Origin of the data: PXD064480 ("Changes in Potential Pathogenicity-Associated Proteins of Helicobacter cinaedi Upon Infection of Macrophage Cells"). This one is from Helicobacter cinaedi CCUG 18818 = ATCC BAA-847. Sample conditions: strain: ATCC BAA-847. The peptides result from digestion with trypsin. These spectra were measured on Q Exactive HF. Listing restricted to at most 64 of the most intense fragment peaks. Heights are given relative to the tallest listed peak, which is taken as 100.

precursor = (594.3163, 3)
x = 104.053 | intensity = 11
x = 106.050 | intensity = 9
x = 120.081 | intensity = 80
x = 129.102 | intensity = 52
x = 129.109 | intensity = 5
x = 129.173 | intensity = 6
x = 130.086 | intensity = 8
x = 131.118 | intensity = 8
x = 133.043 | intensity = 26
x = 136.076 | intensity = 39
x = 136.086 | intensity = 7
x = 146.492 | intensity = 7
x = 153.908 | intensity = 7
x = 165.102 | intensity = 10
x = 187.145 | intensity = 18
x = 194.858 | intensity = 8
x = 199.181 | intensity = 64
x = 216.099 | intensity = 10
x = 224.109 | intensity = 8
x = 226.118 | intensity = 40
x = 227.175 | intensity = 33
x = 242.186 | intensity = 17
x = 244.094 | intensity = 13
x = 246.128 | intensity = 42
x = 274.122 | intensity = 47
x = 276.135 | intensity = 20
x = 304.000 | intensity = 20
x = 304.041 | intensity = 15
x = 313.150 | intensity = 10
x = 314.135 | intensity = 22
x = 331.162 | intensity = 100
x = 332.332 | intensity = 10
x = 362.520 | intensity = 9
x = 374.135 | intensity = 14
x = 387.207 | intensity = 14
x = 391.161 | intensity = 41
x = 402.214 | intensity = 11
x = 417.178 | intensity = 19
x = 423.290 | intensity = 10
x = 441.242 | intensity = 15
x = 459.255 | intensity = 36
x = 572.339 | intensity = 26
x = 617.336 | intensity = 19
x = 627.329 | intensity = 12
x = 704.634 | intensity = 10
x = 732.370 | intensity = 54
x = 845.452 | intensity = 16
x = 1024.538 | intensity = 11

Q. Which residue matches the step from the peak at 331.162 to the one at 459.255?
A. The difference is 128.093, which corresponds to lysine (K), residue mass 128.095.

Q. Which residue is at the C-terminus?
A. Serine (S)

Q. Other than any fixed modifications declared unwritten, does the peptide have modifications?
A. Yes, the peptide bears carbamidomethylation on C10.

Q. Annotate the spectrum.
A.
y1 +S: 106.050
y3 +PQ: 331.162
y4 +K: 459.255
y5 +L: 572.339
y6 +C(+57.02): 732.370
y7 +L: 845.452
b2 +IL: 227.175
b5 +FQD: 617.336
y2-H2O: 216.099
y3-H2O: 313.150
y3-NH3: 314.135
y4-H2O: 441.242
a2: 199.181
internal PQ: 226.118
internal LK: 242.186
internal QD: 244.094
internal LC(+57.02)-CO: 246.128
internal LC(+57.02): 274.122
internal FQ: 276.135
internal LC(+57.02)L: 387.207
internal FQD: 391.161
internal C(+57.02)LK: 402.214
imm. F: 120.081
imm. C(cam): 133.043

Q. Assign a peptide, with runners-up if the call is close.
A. ILFQDFATLC(+57.02)LKPQS
Confidence: 99%

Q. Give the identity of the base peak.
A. m/z 331.162 is identified as y3, representing the last 3 residues (PQS), charge 1+.